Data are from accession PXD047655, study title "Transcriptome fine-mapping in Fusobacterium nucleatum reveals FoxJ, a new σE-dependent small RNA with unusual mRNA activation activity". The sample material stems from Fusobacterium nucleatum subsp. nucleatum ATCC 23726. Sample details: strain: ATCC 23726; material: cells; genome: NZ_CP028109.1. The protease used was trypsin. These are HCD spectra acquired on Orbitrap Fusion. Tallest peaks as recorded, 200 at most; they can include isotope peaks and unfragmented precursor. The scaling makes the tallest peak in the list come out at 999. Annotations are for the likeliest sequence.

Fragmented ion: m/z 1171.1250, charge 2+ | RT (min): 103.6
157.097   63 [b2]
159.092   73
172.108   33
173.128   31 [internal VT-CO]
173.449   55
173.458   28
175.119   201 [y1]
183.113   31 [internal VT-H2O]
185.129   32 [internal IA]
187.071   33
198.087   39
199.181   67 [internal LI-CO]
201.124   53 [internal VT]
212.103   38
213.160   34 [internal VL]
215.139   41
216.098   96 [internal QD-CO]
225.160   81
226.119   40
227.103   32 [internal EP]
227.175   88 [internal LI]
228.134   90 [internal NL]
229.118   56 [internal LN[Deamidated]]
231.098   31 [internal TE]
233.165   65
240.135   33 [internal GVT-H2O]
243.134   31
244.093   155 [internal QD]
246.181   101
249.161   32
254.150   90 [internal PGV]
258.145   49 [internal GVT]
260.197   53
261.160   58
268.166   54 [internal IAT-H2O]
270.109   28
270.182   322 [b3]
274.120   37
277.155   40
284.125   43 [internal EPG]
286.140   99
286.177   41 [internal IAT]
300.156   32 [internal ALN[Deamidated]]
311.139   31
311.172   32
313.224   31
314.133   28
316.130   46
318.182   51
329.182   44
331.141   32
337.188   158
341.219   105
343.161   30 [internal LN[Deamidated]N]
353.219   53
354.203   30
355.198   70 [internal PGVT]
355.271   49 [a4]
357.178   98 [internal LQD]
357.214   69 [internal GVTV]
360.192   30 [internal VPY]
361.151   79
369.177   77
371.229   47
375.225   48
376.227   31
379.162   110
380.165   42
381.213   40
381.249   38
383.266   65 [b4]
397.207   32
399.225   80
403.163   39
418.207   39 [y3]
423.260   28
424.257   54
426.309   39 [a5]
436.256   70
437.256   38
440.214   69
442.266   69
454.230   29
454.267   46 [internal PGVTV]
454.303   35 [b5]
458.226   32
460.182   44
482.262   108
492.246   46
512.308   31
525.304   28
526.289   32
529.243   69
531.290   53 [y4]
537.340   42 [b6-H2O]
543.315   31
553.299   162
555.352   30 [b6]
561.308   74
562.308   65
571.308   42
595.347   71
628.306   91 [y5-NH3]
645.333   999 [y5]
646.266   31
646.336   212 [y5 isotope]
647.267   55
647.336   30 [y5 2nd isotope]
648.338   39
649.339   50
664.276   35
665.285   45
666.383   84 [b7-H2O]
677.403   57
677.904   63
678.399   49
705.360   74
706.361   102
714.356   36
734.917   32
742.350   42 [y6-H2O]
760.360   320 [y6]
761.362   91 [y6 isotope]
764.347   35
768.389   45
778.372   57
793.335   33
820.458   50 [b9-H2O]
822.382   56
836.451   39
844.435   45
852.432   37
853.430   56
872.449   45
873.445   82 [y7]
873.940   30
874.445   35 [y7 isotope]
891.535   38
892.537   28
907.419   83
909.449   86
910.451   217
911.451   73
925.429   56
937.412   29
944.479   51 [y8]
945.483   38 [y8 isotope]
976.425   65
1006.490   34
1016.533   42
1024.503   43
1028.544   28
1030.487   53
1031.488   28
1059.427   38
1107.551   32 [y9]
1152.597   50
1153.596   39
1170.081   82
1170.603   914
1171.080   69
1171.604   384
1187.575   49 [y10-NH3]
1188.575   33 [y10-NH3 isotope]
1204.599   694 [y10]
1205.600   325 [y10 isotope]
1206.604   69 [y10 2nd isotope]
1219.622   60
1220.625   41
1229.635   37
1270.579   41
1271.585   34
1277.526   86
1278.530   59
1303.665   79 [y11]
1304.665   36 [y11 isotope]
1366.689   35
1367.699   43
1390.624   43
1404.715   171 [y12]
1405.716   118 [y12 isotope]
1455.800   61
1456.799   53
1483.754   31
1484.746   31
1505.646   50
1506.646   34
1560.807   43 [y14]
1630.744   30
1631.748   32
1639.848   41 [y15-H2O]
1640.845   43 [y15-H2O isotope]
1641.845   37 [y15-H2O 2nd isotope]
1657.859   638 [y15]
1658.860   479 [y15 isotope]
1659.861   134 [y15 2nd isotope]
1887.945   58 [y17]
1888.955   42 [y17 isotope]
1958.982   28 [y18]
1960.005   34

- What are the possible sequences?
  GVLIATEPGVTVPYALN[Deamidated]NLQDR, 98%